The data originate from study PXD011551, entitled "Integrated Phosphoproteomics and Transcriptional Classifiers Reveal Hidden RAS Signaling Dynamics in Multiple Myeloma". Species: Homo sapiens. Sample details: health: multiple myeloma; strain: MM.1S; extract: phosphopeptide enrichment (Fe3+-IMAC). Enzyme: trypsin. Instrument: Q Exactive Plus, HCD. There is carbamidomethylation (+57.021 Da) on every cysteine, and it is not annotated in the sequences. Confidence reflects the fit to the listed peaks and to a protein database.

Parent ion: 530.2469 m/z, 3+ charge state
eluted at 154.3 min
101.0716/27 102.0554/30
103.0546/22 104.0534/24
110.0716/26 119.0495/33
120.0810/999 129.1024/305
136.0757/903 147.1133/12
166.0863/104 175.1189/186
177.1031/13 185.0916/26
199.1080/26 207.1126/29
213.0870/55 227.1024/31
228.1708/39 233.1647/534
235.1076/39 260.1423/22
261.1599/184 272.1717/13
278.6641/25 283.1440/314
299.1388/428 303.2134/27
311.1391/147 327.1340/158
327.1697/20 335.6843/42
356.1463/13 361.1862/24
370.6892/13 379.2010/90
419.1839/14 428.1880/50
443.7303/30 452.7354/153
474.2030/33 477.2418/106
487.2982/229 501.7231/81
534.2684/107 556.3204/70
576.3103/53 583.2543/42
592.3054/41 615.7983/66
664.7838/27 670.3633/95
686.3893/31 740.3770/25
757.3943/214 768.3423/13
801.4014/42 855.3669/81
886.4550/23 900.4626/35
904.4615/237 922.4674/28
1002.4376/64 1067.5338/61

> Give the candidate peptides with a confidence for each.
IFYYFSNS[+79.9663]PSKR
Confidence: high, 99%

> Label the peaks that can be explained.
120.0810 → imm F
136.0757 → imm Y
175.1189 → y1
185.0916 → internal-PS
207.1126 → internal-FS-CO
233.1647 → a2
235.1076 → internal-FS
261.1599 → b2
278.6641 → y5-H3PO4^2+
283.1440 → internal-FY-CO
299.1388 → internal-YY-CO
303.2134 → y2
311.1391 → internal-FY
327.1340 → internal-YY
335.6843 → y6-H3PO4^2+
379.2010 → y7-H3PO4^2+
419.1839 → y7-H2O^2+
428.1880 → y7^2+
452.7354 → y8-H3PO4^2+
474.2030 → internal-FYY
487.2982 → y4
501.7231 → y8^2+
534.2684 → y9-H3PO4^2+
556.3204 → y5-H3PO4
583.2543 → y9^2+
615.7983 → y10-H3PO4^2+
664.7838 → y10^2+
670.3633 → y6-H3PO4
757.3943 → y7-H3PO4
768.3423 → y6
855.3669 → y7
904.4615 → y8-H3PO4
1002.4376 → y8
1067.5338 → y9-H3PO4

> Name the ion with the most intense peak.
The ion at m/z 120.0810 is imm F, corresponding to the immonium ion of phenylalanine.

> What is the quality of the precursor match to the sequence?
The error is +4.1 ppm, given a calculated m/z of 530.2447.

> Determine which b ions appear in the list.
b2.